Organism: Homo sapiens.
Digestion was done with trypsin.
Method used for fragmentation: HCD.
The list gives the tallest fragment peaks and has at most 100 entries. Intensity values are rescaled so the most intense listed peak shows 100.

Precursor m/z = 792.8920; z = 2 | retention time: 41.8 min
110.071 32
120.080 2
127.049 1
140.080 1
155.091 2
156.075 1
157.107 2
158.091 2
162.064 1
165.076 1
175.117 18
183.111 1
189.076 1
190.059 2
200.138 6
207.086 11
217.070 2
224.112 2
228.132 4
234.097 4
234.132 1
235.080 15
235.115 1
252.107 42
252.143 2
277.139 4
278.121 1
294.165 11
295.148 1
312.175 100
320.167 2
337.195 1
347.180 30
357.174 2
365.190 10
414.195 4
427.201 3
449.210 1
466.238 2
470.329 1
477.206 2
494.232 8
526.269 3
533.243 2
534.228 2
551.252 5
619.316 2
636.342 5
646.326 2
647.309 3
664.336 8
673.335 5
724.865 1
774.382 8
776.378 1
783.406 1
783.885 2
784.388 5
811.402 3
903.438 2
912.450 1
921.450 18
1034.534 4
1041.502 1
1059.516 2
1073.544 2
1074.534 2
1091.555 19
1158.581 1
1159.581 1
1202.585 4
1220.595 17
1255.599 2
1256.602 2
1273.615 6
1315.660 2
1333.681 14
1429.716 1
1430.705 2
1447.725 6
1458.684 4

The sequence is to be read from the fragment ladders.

The precursor ion (m/z 792.8920, charge 2+) has a neutral mass of 1583.769 Da.

y ions, from the C-terminus, starting at water plus a proton (19.018):
y1 175.117: +156.099 = R
y2 312.175: +137.058 = H
y3 427.201: +115.026 = D
y4 526.269: +99.068 = V
y5 673.335: +147.066 = F
y6 774.382: +101.047 = T
y7 921.450: +147.068 = F
y8 1034.534: +113.084 = L/I
y9 1091.555: +57.021 = G
y10 1220.595: +129.040 = E
y11 1333.681: +113.086 = L/I
y12 1447.725: +114.044 = N
From the end of the y ladder to the whole peptide (MH+): 137.05 = H

Take a proton (1.007) as the start and read the b series from the N-terminus:
b2 252.107: +251.100 = a gap that fits H + N (order open)
b3 365.190: +113.083 = L/I
b4 494.232: +129.042 = E
b5 551.252: +57.020 = G
b6 664.336: +113.084 = L/I
b7 811.402: +147.066 = F
b8 912.450: +101.048 = T
b9 1059.516: +147.066 = F
b10 1158.581: +99.065 = V
b11 1273.615: +115.034 = D
Between the last b ion and the whole peptide (MH+ - H2O): 293.15 = a gap that fits H + R (order open)

The peptide in the match is HNIEGIFTFVDHR, at 1583.784 Da by calculation. The steps do not tell L from I, so the letters chosen there are not shown by the ladders.

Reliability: 0.99
Ion assignments: 110.071 [imm. H]; 120.080 [imm. F]; 157.107 [y1-H2O]; 158.091 [y1-NH3]; 175.117 [y1]; 200.138 [NI-CO internal]; 224.112 [a2]; 228.132 [NI internal]; 234.097 [b2-H2O]; 235.080 [b2-NH3]; 252.107 [b2]; 294.165 [y2-H2O]; 295.148 [y2-NH3]; 312.175 [y2]; 337.195 [a3]; 347.180 [b3-H2O]; 357.174 [NIE internal]; 365.190 [b3]; 414.195 [NIEG internal]; 427.201 [y3]; 466.238 [a4]; 477.206 [b4-NH3]; 494.232 [b4]; 526.269 [y4]; 533.243 [b5-H2O]; 534.228 [b5-NH3]; 551.252 [b5]; 636.342 [a6]; 646.326 [b6-H2O]; 647.309 [b6-NH3]; 664.336 [b6]; 673.335 [y5]; 774.382 [y6]; 783.406 [a7]; 783.885 [precursor-H2O^2+]; 811.402 [b7]; 903.438 [y7-H2O]; 912.450 [b8]; 921.450 [y7]; 1034.534 [y8]; 1041.502 [b9-H2O]; 1059.516 [b9]; 1073.544 [y9-H2O]; 1074.534 [y9-NH3]; 1091.555 [y9]; 1158.581 [b10]; 1159.581 [b10 iso1]; 1202.585 [y10-H2O]; 1220.595 [y10]; 1255.599 [b11-H2O]; 1256.602 [b11-H2O iso1]; 1273.615 [b11]; 1315.660 [y11-H2O]; 1333.681 [y11]; 1429.716 [y12-H2O]; 1430.705 [y12-NH3]; 1447.725 [y12]